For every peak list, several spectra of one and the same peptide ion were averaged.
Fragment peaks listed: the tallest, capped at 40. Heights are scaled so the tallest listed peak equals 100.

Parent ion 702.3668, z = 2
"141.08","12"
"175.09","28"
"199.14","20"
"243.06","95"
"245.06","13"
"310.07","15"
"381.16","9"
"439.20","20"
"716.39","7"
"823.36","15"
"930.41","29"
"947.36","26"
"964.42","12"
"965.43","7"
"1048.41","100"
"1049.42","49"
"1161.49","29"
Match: ELITQSELDDLK - 0.90
Modifications: none
Formula: C60H102N14O24
Monoisotopic mass: 1402.7191 Da
Matched intensity: 71%
Order taken from the database: E1-L2, Q5-K12
Fragment ions: 947.36 -> y8, 1048.41 -> y9, 1161.49 -> y10, 243.06 -> b2, 930.41 -> y8-NH3, 439.20 -> b4-H2O, 1049.42 -> y9 iso1

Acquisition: organism=Zea mays. Frag. method: HCD. Fragment m/z values are accurate only to about 0.5.